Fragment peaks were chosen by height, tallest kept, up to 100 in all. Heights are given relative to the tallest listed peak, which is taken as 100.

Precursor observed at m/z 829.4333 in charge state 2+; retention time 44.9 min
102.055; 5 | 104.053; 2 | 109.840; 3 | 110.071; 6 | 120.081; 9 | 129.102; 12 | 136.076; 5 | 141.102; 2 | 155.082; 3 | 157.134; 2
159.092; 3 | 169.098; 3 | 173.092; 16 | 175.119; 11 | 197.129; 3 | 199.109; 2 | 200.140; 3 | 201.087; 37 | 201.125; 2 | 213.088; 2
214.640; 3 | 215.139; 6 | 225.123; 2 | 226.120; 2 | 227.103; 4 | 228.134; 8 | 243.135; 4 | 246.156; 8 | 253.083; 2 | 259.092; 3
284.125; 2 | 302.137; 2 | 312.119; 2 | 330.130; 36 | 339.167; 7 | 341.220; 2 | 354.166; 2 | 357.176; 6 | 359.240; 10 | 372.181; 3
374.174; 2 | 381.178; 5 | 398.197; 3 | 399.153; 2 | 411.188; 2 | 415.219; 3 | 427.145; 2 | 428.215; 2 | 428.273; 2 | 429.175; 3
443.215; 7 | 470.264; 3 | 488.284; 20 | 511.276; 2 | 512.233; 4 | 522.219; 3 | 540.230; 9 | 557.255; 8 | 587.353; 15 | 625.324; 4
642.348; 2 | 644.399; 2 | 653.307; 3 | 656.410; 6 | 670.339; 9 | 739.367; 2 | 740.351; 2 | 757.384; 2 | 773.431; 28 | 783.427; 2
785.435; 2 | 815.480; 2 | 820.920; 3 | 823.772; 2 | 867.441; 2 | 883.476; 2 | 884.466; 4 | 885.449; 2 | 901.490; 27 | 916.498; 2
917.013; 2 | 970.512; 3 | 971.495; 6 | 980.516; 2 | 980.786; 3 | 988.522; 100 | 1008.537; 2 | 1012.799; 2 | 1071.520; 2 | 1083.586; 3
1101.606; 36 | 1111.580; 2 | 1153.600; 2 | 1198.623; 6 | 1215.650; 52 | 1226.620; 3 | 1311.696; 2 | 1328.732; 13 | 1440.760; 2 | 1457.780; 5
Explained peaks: [(102.055, "immonium E"), (159.092, "immonium W"), (173.092, "a(2)"), (175.119, "y(1)"), (200.140, "int(LN-CO)"), (201.087, "b(2)"), (201.125, "int(LS)"), (215.139, "int(EL-CO)"), (225.123, "int(EL-H2O)"), (228.134, "int(LN)"), (243.135, "int(EL)"), (246.156, "y(2)"), (259.092, "int(EE)"), (302.137, "a(3)"), (312.119, "b(3)-H2O"), (330.130, "b(3)"), (339.167, "int(ELN-H2O)"), (341.220, "int(LNL)"), (357.176, "int(ELN)"), (359.240, "y(3)"), (415.219, "a(4)"), (443.215, "b(4)"), (470.264, "int(ELNL)"), (488.284, "y(4)"), (540.230, "b(5)-NH3"), (557.255, "b(5)"), (587.353, "y(5)"), (642.348, "a(6)"), (670.339, "b(6)"), (739.367, "b(7)-H2O"), (740.351, "b(7)-NH3"), (773.431, "y(6)"), (820.920, "precursor-NH3++"), (883.476, "y(7)-H2O"), (884.466, "y(7)-NH3"), (901.490, "y(7)"), (970.512, "y(8)-H2O"), (971.495, "y(8)-NH3"), (988.522, "y(8)"), (1071.520, "b(9)"), (1083.586, "y(9)-H2O"), (1101.606, "y(9)"), (1198.623, "y(10)-NH3"), (1215.650, "y(10)"), (1311.696, "y(11)-NH3"), (1328.732, "y(11)"), (1440.760, "y(12)-NH3"), (1457.780, "y(12)")]
Proposed sequence: AEELNLSQWVELAR - near certain
Elemental formula: C73H116N20O24 | Monoisotopic mass: 1656.8471 Da | Backbone bonds with an ion: 12 of 13 | Protein match: Ribosomal RNA small subunit methyltransferase A (rsmA, B2UR67) | Location: 254-267 | Protein's organism: Akkermansia muciniphila | Residues whose order the peaks leave open: A1-E2

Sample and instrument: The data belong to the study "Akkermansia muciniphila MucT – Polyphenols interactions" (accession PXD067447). Organism of origin: Akkermansia muciniphila ATCC BAA-835. Sample conditions: strain: MucT (ATCC BAA-835); material: cells; medium: basal medium; treatment: vehicle control; time: 12 h. Proteolysis was carried out with trypsin. Instrument: Orbitrap Exploris 480 (fragmentation by HCD).